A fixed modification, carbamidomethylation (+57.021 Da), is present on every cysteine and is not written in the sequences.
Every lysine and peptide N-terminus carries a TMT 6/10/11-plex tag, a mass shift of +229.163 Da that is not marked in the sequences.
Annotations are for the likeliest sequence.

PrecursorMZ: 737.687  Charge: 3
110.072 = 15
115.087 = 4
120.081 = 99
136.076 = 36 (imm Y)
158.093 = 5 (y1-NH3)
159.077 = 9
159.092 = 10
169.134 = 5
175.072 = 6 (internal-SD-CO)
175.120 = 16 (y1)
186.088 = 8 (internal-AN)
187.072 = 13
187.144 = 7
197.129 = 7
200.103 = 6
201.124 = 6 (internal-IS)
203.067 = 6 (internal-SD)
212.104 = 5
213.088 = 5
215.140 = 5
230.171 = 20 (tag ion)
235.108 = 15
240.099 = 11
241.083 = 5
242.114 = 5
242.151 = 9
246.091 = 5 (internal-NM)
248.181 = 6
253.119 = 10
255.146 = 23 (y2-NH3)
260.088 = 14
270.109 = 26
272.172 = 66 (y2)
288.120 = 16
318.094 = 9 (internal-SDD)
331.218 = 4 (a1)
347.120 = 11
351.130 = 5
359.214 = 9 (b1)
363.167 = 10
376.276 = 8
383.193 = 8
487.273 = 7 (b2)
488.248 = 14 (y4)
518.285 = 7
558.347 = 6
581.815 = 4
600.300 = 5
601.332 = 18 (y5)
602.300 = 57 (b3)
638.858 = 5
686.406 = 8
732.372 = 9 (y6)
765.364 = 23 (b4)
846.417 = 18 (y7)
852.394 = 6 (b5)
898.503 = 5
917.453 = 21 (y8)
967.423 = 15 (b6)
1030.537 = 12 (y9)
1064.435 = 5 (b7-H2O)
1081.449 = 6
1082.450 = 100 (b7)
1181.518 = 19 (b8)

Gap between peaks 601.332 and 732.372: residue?
The interval measures 131.040 and matches methionine (M), residue mass 131.040.

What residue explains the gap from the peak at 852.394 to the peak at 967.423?
With a residue mass of 115.027, aspartate (D) matches the gap of 115.029.

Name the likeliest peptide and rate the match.
EQN[Deamidated]YSDDVLANMISEPR
Reliability: strong

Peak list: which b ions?
b1, b2, b3, b4, b5, b6, b7 and b8.